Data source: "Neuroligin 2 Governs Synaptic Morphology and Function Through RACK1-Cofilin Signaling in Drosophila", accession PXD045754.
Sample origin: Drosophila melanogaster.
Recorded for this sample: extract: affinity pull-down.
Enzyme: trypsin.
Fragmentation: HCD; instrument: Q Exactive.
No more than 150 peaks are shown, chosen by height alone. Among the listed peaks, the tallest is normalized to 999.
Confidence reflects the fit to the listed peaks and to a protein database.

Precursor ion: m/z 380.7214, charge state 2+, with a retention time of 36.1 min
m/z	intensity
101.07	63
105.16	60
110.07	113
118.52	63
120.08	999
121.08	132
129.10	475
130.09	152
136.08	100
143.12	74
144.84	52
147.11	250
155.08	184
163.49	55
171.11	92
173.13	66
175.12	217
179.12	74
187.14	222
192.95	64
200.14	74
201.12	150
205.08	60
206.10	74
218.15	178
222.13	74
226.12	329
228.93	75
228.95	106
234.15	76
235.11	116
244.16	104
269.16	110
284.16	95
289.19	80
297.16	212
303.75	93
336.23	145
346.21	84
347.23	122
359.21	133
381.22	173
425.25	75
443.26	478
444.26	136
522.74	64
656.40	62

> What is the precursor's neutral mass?
Taking the proton mass 1.00728 off the m/z and then multiplying by 2 gives 759.428 Da.

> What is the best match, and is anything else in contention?
LGFPGAAK
Match probability: 0.99

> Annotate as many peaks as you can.
- 147.11: y1+
- 218.15: y2+
- 289.19: y3+
- 346.21: y4+
- 443.26: y5+
- 222.13: y5++
- 171.11: b2+
- 129.10: y1-H2O+
- 130.09: y1-NH3+
- 200.14: y2-H2O+
- 201.12: y2-NH3+
- 143.12: a2+
- 226.12: internal PGA
- 297.16: internal PGAA
- 120.08: immonium F
- 121.08: immonium F isotope
- 444.26: y5+ isotope

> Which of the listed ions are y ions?
y1, y2, y3, y4 and y5.

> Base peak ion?
m/z 120.08 corresponds to immonium F, i.e. the immonium ion of phenylalanine.